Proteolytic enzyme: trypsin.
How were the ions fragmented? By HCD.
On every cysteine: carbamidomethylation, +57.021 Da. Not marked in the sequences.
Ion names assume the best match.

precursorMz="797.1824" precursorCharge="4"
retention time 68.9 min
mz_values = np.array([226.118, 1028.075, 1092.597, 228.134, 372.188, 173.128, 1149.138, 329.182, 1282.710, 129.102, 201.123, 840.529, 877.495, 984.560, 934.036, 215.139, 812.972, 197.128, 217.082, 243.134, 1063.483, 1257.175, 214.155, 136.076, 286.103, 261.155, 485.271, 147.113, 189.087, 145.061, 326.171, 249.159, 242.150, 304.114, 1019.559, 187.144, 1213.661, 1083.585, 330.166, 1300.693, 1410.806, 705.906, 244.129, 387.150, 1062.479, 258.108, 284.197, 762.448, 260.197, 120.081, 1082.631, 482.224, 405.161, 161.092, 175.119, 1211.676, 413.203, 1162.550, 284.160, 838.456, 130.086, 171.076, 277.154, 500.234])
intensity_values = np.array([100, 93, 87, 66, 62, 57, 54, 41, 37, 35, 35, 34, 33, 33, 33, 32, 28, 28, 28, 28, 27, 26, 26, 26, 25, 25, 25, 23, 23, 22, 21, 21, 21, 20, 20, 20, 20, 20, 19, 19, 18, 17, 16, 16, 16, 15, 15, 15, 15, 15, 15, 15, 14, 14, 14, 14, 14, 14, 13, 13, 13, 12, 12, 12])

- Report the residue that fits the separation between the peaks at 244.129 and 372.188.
  The gap comes to 128.059. The residue that fits is glutamine (Q), residue mass 128.059.

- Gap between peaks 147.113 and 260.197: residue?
  The difference is 113.084, which corresponds to leucine or isoleucine (L/I), residue mass 113.084.

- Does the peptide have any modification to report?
  Yes, modified as follows: carbamylation on the N-terminus.

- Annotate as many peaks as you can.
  {"147.113": "y1", "260.197": "y2", "840.529": "y7", "1082.631": "y9", "1211.676": "y10", "1282.710": "y11", "1410.806": "y12", "705.906": "y12(2+)", "762.448": "y13(2+)", "812.972": "y14(2+)", "877.495": "y15(2+)", "934.036": "y16(2+)", "984.560": "y17(2+)", "1028.075": "y18(2+)", "1092.597": "y19(2+)", "1149.138": "y20(2+)", "1213.661": "y21(2+)", "1257.175": "y22(2+)", "838.456": "y22(3+)", "1300.693": "y23(2+)", "145.061": "b1", "244.129": "b2", "372.188": "b3", "485.271": "b4", "129.102": "y1-H2O", "130.086": "y1-NH3", "1019.559": "y18-NH3(2+)", "1083.585": "y19-H2O(2+)", "226.118": "b2-H2O", "161.092": "TS-CO internal", "171.076": "TS-H2O internal", "187.144": "LT-CO internal", "189.087": "TS internal", "197.128": "LT-H2O internal", "214.155": "QL-CO internal", "215.139": "LT internal", "217.082": "SE internal", "228.134": "VQ internal", "242.150": "QL internal", "243.134": "EL internal", "286.103": "SSE-H2O internal", "304.114": "SSE internal", "329.182": "KAE internal", "330.166": "SEL internal", "405.161": "TSSE internal"}

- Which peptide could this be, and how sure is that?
  [+43.0058]-TVQLTSSELESTLETLKAENQPIRDVLK [0.99]

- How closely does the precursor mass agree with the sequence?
  The error is +5.6 ppm relative to the theoretical m/z of 797.1780.

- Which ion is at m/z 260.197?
  Assignment for m/z 260.197: y2, i.e. the last 2 residues (LK), charge 1+.

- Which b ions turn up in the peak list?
  b1, b2, b3 and b4.